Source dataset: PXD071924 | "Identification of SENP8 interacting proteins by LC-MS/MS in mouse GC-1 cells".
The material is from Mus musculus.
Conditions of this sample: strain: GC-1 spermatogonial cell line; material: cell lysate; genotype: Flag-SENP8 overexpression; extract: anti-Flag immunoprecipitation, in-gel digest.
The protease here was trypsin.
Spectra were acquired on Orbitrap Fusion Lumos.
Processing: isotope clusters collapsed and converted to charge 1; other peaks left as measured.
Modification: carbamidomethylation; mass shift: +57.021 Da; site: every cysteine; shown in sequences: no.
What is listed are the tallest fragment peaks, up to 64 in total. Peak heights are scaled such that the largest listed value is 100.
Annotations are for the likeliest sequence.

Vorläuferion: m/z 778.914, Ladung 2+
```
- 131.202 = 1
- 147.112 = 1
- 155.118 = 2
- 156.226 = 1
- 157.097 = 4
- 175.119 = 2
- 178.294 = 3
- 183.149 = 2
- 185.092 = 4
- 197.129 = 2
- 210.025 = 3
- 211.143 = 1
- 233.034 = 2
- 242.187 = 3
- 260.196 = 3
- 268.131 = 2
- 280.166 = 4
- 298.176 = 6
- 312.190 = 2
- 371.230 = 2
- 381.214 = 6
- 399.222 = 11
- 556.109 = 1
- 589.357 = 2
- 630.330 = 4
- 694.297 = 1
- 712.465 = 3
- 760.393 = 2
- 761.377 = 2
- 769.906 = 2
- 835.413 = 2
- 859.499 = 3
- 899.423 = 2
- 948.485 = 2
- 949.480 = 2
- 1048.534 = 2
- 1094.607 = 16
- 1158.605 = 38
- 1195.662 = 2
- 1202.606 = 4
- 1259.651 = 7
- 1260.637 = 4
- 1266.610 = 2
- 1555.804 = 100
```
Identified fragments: y1 +K 147.11 | y2 +L 260.20 | y6 712.47 | y7 +M[Oxidation] 859.50 | y10 +PSD 1158.61 | y11 +T 1259.65 | y11++ 630.33 | b2 +SP 185.09 | b3 +L 298.18 | b4 +T 399.22 | y2-H2O 242.19 | y3-H2O 371.23 | y10-CH4SO 1094.61 | y11-CH4SO 1195.66 | b3-H2O 280.17 | b4-H2O 381.21 | a2 157.10 | precursor-H2O++ 769.91 | internal PLT 312.19
Best candidate: SPLTPSDM[Oxidation]PLLELK
Assignment confidence: 99%
Next best: none in contention
Calculated monoisotopic mass: 1555.8167 Da; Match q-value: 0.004; Source protein: Activating signal cointegrator 1 complex subunit 2 (Ascc2, Q91WR3); Residues: 230-243; Precursor neutral mass: 1555.813 Da; Order not shown by the fragments: S1-P2, P5-D7, P9-E12